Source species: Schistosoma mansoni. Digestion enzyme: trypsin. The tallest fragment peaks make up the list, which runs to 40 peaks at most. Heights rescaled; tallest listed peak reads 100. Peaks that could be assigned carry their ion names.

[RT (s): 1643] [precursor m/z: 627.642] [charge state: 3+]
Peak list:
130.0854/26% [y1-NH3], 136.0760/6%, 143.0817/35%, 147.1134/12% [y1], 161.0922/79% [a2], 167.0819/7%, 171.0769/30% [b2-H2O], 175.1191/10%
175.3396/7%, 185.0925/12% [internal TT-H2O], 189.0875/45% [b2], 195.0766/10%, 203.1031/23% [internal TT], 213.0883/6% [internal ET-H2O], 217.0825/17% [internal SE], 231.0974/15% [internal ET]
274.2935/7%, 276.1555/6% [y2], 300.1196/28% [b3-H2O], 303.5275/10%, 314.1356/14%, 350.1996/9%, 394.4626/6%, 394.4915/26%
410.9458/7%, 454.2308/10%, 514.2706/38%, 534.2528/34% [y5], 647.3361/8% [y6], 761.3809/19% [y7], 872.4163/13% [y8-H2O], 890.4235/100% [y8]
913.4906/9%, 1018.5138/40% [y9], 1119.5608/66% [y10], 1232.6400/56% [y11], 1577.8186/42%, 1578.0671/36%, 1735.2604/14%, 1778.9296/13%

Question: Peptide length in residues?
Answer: Length: 17 residues.

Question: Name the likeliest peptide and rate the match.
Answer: TSETTELTKENINGSEK
Assignment confidence: secure

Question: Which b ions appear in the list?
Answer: b2.

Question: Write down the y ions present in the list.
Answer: y1, y2, y5, y6, y7, y8, y9, y10 and y11.

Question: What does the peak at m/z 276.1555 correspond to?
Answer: That peak, m/z 276.1555, is y2: the last 2 residues (EK), charge 1+.